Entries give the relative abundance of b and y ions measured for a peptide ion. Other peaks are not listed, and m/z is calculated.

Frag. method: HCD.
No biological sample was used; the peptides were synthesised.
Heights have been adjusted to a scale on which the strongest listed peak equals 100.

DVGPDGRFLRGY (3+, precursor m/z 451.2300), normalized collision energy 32
* 182.081: 1 y1+
* 215.103: 5 b2+
* 239.103: 1 y2+
* 272.124: 1 b3+
* 395.204: 1 y3+
* 406.232: 1 y6++
* 434.743: 27 y7++
* 479.243: 1 b9++
* 492.257: 4 y8++
* 508.288: 1 y4+
* 540.783: 8 y9++
* 569.294: 100 y10++
* 618.828: 1 y11++
* 655.356: 3 y5+

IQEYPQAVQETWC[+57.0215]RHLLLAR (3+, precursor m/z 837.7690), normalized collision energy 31
* 175.119: 4 y1+
* 242.150: 26 b2+
* 371.193: 24 b3+
* 472.324: 1 y4+
* 534.256: 2 b4+
* 585.408: 1 y5+
* 612.843: 1 y9++
* 663.367: 3 y10++
* 722.467: 2 y6+
* 727.888: 1 y11++
* 791.917: 6 y12++
* 841.451: 8 y13++
* 876.970: 9 y14++
* 940.999: 5 y15++
* 989.526: 100 y16++
* 1071.057: 24 y17++
* 1135.579: 45 y18++
* 1199.608: 2 y19++

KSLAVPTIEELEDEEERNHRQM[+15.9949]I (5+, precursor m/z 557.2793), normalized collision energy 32
* 132.102: 82 y1+
* 216.134: 8 b2+
* 298.692: 3 b6++
* 329.218: 5 b3+
* 400.255: 55 b4+
* 453.214: 5 y10+++
* 485.754: 5 y7++
* 491.556: 8 y11+++
* 499.324: 100 b5+
* 534.571: 7 y12+++
* 550.275: 20 y8++
* 572.265: 16 y13+++
* 614.796: 21 y9++
* 658.294: 4 y15+++
* 697.424: 21 b7+
* 736.831: 73 y11++
* 801.352: 63 y12++
* 857.894: 21 y13++
* 884.429: 14 b22+++
* 922.416: 15 y14++
* 986.937: 22 y15++
* 1043.479: 5 y16++

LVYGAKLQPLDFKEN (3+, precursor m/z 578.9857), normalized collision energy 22
* 133.061: 1 y1+
* 213.160: 24 b2+
* 262.103: 1 y2+
* 376.223: 2 b3+
* 390.198: 1 y3+
* 431.719: 7 y7++
* 433.245: 1 b4+
* 437.263: 2 b8++
* 485.790: 2 b9++
* 495.748: 1 y8++
* 504.282: 1 b5+
* 537.267: 2 y4+
* 542.332: 1 b10++
* 599.845: 1 b11++
* 616.338: 1 y10++
* 632.377: 1 b6+
* 651.856: 1 y11++
* 652.294: 4 y5+
* 680.367: 12 y12++
* 745.461: 1 b7+
* 761.899: 100 y13++
* 765.378: 1 y6+
* 801.948: 1 b14++
* 811.433: 4 y14++
* 862.430: 5 y7+
* 873.519: 3 b8+
* 990.489: 1 y8+
* 1103.573: 1 y9+

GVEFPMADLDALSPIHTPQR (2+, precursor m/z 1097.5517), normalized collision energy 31
* 157.097: 57 b2+
* 175.119: 12 y1+
* 286.140: 86 b3+
* 400.230: 64 y3+
* 433.208: 10 b4+
* 501.278: 41 y4+
* 530.261: 6 b5+
* 560.317: 4 y10++
* 638.337: 32 y5+
* 661.301: 4 b6+
* 674.373: 5 y12++
* 731.886: 4 y13++
* 732.339: 10 b7+
* 751.421: 3 y6+
* 767.405: 8 y14++
* 832.925: 3 y15++
* 847.365: 5 b8+
* 848.474: 79 y7+
* 881.451: 100 y16++
* 935.506: 78 y8+
* 946.467: 6 b18++
* 954.985: 35 y17++
* 960.450: 6 b9+
* 1010.496: 3 b19++
* 1019.507: 10 y18++
* 1048.590: 31 y9+
* 1075.476: 4 b10+
* 1119.627: 55 y10+
* 1146.514: 4 b11+
* 1234.654: 43 y11+
* 1259.598: 3 b12+
* 1346.630: 3 b13+
* 1347.738: 34 y12+
* 1462.765: 34 y13+
* 1533.802: 27 y14+
* 1664.842: 11 y15+
* 1693.825: 4 b16+
* 1761.895: 68 y16+
* 1794.873: 5 b17+
* 1908.964: 3 y17+

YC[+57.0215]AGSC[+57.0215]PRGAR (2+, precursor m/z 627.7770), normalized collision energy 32
* 175.119: 100 y1+
* 303.178: 38 y3+
* 324.101: 84 b2+
* 466.230: 33 y9++
* 546.245: 63 y10++
* 931.453: 47 y9+
* 1080.435: 51 b10+

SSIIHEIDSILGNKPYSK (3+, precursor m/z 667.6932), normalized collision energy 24
* 147.113: 25 y1+
* 175.071: 13 b2+
* 234.145: 9 y2+
* 288.155: 23 b3+
* 397.208: 17 y3+
* 397.214: 17 y7++
* 401.239: 14 b4+
* 453.756: 44 y8++
* 491.746: 17 b9++
* 494.261: 23 y4+
* 538.298: 20 b5+
* 553.814: 28 y10++
* 622.356: 9 y5+
* 667.341: 83 b6+
* 732.391: 25 y13++
* 736.399: 14 y6+
* 793.420: 75 y7+
* 800.920: 100 y14++
* 857.462: 61 y15++
* 895.452: 19 b8+
* 906.504: 44 y8+
* 914.004: 13 y16++
* 982.484: 35 b9+
* 1095.568: 18 b10+